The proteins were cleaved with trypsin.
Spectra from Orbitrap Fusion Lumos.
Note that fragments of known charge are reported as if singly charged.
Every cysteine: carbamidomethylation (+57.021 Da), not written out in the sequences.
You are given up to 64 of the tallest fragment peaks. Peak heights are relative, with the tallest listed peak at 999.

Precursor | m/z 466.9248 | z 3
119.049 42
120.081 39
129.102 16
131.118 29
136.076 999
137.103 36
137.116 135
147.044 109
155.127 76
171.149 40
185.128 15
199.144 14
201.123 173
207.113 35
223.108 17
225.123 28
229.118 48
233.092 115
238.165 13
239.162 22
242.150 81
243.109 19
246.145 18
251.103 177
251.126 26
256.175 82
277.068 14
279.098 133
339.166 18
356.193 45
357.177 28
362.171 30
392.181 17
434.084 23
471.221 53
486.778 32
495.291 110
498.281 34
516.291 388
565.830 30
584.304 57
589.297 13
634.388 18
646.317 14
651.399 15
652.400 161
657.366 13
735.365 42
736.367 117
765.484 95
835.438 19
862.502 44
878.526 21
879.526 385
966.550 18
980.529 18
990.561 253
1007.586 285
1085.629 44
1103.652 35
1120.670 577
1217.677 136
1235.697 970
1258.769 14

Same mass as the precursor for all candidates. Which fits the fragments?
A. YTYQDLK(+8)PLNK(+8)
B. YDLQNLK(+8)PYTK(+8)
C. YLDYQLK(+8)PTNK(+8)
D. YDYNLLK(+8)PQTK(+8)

B, namely YDLQNLK(+8)PYTK(+8).

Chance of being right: 0.99
Fragment annotation:
y1 +K(+8) 155.127
y2 +T 256.175
y4 +PY 516.291
y5 +K(+8) 652.400
y6 +L 765.484
y7 +N 879.526
y8 +Q 1007.586
y9 +L 1120.670
y10 +D 1235.697
b2 +YD 279.098
b3 +L 392.181
b8 980.529
y1-H2O 137.116
y2-H2O 238.165
y4-H2O 498.281
y5-H2O 634.388
y7-NH3 862.502
y8-NH3 990.561
y8-H2O^2 495.291
y9-NH3 1103.652
y10-H2O 1217.677
a2 251.103
internal-DL-CO 201.123
internal-DL 229.118
internal-LQ 242.150
internal-QN 243.109
internal-LQN 356.193
internal-DLQ 357.177
internal-PYT 362.171
internal-DLQN 471.221
imm. Y 136.076